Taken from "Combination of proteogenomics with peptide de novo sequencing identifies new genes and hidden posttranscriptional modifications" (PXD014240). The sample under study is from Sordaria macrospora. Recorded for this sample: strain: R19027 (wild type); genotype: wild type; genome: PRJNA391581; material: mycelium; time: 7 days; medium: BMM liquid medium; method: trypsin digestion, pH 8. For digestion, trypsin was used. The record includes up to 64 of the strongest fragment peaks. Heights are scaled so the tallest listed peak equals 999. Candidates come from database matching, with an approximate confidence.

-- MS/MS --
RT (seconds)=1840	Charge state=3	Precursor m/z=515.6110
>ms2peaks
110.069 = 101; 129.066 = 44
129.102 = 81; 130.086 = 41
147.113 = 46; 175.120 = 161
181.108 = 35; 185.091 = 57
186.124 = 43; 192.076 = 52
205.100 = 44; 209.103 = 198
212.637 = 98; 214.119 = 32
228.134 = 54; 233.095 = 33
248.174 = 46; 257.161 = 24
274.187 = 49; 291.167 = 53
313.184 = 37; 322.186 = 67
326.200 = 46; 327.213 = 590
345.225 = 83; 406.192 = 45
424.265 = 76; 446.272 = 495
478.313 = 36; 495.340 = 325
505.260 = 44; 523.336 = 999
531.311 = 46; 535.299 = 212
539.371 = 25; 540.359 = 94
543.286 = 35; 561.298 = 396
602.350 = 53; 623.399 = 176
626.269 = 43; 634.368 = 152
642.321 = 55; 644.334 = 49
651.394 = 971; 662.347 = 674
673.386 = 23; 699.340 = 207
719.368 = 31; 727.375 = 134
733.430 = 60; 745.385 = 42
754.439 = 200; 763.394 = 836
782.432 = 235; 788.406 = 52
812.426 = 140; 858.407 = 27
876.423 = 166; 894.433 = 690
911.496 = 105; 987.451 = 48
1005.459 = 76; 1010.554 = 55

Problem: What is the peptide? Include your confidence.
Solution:
1. RLGPVQMTTDTAVR [0.99]

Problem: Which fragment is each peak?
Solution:
mz,ion
175.120,y1
205.100,internal MT-CO
212.637,b4^2
228.134,internal VQ
233.095,internal MT
257.161,y2-NH3
274.187,y2
326.200,b6^2
327.213,b3
345.225,y3
424.265,b4
446.272,y4
495.340,a5
523.336,b5
543.286,y5-H2O
561.298,y5
623.399,a6
634.368,b6-NH3
644.334,y6-H2O
651.394,b6
662.347,y6
745.385,y7-H2O
754.439,a7
763.394,y7
782.432,b7
876.423,y8-H2O
894.433,y8
1005.459,y9-NH3
Likely co-fragmented peptide: AHINVVVIGHVDSGK, charge 3, m/z 515.62; its peaks: y1 147.113, b2 209.103, y3 291.167, b3 322.186, y4 406.192, y5 505.260, b5 535.299, y6 642.321, y7 699.340, b7 733.430, y8 812.426, y9 911.496